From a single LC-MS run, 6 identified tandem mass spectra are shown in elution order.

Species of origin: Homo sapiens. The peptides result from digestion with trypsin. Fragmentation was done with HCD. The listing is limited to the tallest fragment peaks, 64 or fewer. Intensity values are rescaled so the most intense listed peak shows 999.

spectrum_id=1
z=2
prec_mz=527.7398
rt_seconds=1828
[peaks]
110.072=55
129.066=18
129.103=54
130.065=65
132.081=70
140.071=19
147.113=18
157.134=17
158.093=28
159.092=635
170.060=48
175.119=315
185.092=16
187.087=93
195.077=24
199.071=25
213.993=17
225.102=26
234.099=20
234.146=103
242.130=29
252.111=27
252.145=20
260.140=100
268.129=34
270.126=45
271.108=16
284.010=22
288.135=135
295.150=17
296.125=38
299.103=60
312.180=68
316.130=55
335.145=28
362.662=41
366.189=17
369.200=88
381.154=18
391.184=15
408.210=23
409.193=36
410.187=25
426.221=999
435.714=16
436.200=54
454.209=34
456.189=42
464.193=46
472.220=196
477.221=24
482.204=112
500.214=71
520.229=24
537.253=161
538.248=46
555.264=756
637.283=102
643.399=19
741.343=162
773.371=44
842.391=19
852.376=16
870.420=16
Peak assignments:
- y1, 175.119
- y2, 312.180
- y3, 369.200
- y4, 426.221
- y5, 555.264
- y6, 741.343
- y7, 842.391
- y8++, 472.220
- b4, 500.214
- y1-NH3, 158.093
- y2-NH3, 295.150
- y4-H2O, 408.210
- y4-NH3, 409.193
- y5-H2O, 537.253
- y6-NH3++, 362.662
- b2-H2O, 195.077
- b3-H2O, 296.125
- b4-H2O, 482.204
- a2, 185.092
- GGH internal, 252.111
- TW-CO internal, 260.140
- TW-H2O internal, 270.126
- TW internal, 288.135
- WE internal, 316.130
- EGGH internal, 381.154
- imm(H), 110.072
- imm(W), 159.092
Peptide: [Gln->pyro-Glu]-QTTWEGGHR
How sure: 0.99
Not ruled out: n/a
Modifications: cyclisation to pyroglutamate on the N-terminus | Share of listed intensity explained: 76% | Bond coverage: 8 of 8

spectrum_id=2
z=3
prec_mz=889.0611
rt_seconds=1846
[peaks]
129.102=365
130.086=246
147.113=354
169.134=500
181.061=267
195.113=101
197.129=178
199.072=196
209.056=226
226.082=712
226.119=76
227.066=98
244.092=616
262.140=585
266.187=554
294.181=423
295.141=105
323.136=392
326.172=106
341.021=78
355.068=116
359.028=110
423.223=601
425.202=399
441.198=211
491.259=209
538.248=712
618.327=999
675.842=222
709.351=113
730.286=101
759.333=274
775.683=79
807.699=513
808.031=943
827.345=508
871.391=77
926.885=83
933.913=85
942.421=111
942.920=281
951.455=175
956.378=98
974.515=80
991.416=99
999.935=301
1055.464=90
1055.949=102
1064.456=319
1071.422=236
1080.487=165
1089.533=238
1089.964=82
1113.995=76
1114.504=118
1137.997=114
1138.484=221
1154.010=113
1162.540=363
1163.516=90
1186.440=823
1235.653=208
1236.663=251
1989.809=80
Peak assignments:
- y1, 147.113
- y2, 262.140
- y3, 425.202
- y6, 709.351
- y8, 951.455
- y10, 1235.653
- y10++, 618.327
- y11++, 675.842
- y16++, 942.421
- y17++, 999.935
- y18++, 1064.456
- y19++, 1113.995
- y21+++, 807.699
- b2, 244.092
- y1-H2O, 129.102
- y1-NH3, 130.086
- y9-H2O, 1089.533
- y16-NH3++, 933.913
- y17-NH3++, 991.416
- y18-NH3++, 1055.949
- y20-NH3++, 1154.010
- b2-H2O, 226.082
- b2-NH3, 227.066
- b3-H2O, 323.136
- PV-CO internal, 169.134
- PP internal, 195.113
- PV internal, 197.129
- PPV internal, 294.181
- PVE internal, 326.172
- PPVE internal, 423.223
- PVED internal, 441.198
- PPVED internal, 538.248
- y21+++ M+1, 808.031
- y16++ M+1, 942.920
- y19++ M+1, 1114.504
- y10 M+1, 1236.663
Peptide: ENPPVEDSSDEDDKRNQGNLYDK with an M+1 precursor
How sure: 0.90
Not ruled out: n/a
Modifications: none | Share of listed intensity explained: 68% | Bond coverage: 12 of 22

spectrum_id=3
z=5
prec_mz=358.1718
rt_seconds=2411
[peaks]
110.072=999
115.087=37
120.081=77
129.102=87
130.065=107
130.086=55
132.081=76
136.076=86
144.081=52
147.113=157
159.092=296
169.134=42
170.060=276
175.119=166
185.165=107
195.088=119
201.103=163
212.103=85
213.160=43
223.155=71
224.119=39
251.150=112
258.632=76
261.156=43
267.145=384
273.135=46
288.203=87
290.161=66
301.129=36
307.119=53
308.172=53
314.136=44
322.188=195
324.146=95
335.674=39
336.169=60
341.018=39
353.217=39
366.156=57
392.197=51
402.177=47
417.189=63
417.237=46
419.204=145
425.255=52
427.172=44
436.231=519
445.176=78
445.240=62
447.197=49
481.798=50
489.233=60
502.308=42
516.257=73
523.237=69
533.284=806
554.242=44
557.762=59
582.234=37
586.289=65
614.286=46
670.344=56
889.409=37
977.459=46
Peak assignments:
- y1, 175.119
- y2, 322.188
- y3, 436.231
- y4, 533.284
- y4++, 267.145
- y5, 670.344
- y5++, 335.674
- y5+++, 224.119
- y8, 977.459
- y8++, 489.233
- y9++, 557.762
- b2, 366.156
- y3-NH3, 419.204
- y4-NH3, 516.257
- y4-NH3++, 258.632
- a1, 201.103
- GH internal, 195.088
- PN internal, 212.103
- HL-CO internal, 223.155
- HL internal, 251.150
- YH-CO internal, 273.135
- YH internal, 301.129
- HLG internal, 308.172
- imm(H), 110.072
- imm(F), 120.081
- imm(Y), 136.076
- imm(W), 159.092
Peptide: [Acetyl]-WHLGHHGSYHPNFR
How sure: 0.99
Not ruled out: n/a
Modifications: acetylation on the N-terminus | Share of listed intensity explained: 67% | Bond coverage: 8 of 13

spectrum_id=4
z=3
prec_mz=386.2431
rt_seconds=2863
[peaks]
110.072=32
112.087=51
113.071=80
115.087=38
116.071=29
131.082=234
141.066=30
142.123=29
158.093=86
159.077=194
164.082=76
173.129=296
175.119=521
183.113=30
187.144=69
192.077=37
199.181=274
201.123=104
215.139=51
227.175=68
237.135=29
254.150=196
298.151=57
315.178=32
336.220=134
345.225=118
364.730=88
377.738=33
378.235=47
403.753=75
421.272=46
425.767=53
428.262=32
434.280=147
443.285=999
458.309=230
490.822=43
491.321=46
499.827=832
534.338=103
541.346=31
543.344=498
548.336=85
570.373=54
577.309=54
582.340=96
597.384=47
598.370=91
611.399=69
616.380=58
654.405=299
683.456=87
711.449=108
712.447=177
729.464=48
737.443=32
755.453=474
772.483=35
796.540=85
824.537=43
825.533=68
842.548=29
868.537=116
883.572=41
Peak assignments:
- y1, 175.119
- y3, 345.225
- y4, 458.309
- y6++, 336.220
- y7, 772.483
- y8++, 443.285
- y9++, 499.827
- y10++, 543.344
- b2, 159.077
- y1-NH3, 158.093
- y5-NH3, 597.384
- y6-NH3, 654.405
- y7-NH3, 755.453
- y7-H2O++, 377.738
- y8-NH3, 868.537
- y8-H2O++, 434.280
- y9-H2O++, 490.822
- y10-H2O++, 534.338
- b2-H2O, 141.066
- b3-H2O, 254.150
- a2, 131.082
- SL-CO internal, 173.129
- SL-H2O internal, 183.113
- LT-CO internal, 187.144
- LL-CO internal, 199.181
- SL internal, 201.123
- LT internal, 215.139
- LL internal, 227.175
- TGR internal, 315.178
- LTGR internal, 428.262
- imm(R-NH3), 112.087
- y9-H2O++ M+1, 491.321
Peptide: ASLLTGRLGLR
How sure: 0.99
Not ruled out: n/a
Modifications: none | Share of listed intensity explained: 76% | Bond coverage: 8 of 10

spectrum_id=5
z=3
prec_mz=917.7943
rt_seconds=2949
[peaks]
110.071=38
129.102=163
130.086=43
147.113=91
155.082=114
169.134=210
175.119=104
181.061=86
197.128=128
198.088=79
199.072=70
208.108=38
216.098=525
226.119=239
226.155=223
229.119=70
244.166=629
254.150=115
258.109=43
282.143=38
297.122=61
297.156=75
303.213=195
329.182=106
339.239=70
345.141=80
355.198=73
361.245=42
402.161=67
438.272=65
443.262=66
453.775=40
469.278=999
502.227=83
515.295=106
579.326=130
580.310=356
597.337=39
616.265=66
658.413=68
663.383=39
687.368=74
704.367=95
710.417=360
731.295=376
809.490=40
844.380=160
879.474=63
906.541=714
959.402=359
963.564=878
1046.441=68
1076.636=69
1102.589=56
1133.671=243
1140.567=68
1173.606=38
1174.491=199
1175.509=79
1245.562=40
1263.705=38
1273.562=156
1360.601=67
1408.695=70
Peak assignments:
- y1, 147.113
- y2, 244.166
- y4, 469.278
- y5, 597.337
- y6, 710.417
- y7, 809.490
- y8, 906.541
- y8++, 453.775
- y9, 963.564
- y10, 1076.636
- y11, 1133.671
- b4, 502.227
- b5, 616.265
- b6, 731.295
- b7, 844.380
- b8, 959.402
- b9, 1046.441
- b10, 1174.491
- b11, 1273.562
- b12, 1360.601
- y1-H2O, 129.102
- y1-NH3, 130.086
- y2-H2O, 226.155
- y3-NH3, 355.198
- y5-NH3, 580.310
- y13-NH3++, 687.368
- GP internal, 155.082
- PV-CO internal, 169.134
- PV internal, 197.128
- SQ-H2O internal, 198.088
- SQ internal, 216.098
- QP internal, 226.119
- DL internal, 229.119
- GPV internal, 254.150
- QE internal, 258.109
- SQE internal, 345.141
- SQEG internal, 402.161
- PVLQ internal, 438.272
- PVLQPQ internal, 663.383
Peptide: TREDNDLDSQVSQEGLGPVLQPQPK with an M+1 precursor
How sure: 0.90
Not ruled out: n/a
Modifications: none | Share of listed intensity explained: 82% | Bond coverage: 19 of 24

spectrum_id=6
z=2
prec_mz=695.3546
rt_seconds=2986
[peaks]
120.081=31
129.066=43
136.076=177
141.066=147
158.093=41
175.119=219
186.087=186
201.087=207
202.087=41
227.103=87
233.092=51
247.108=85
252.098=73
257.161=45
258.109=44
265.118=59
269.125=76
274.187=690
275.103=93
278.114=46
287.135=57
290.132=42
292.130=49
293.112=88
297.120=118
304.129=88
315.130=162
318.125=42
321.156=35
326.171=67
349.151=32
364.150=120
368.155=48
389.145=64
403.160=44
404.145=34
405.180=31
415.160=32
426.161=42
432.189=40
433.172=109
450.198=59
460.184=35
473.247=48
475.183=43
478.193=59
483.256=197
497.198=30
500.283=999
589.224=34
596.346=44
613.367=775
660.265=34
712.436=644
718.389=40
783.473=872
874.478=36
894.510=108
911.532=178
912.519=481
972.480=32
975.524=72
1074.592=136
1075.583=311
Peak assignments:
- y1, 175.119
- y2, 274.187
- y4, 500.283
- y5, 613.367
- y6, 712.436
- y7, 783.473
- y8, 912.519
- y9, 1075.583
- b3, 186.087
- b4, 315.130
- b5, 478.193
- y2-NH3, 257.161
- y4-NH3, 483.256
- y5-NH3, 596.346
- y8-H2O, 894.510
- b4-H2O, 297.120
- b5-H2O, 460.184
- b6-H2O, 589.224
- b7-H2O, 660.265
- a3, 158.093
- a4, 287.135
- a5, 450.198
- GA internal, 129.066
- AE internal, 201.087
- PE internal, 227.103
- GAE internal, 258.109
- EY-CO internal, 265.118
- EY-H2O internal, 275.103
- EY internal, 293.112
- PEV internal, 326.171
- AEY internal, 364.150
- imm(Y), 136.076
Peptide: GGAEYQ[Deamidated]AVLPEVR
How sure: 0.99
Not ruled out: n/a
Modifications: deamidation on Q6 | Share of listed intensity explained: 79% | Bond coverage: 9 of 12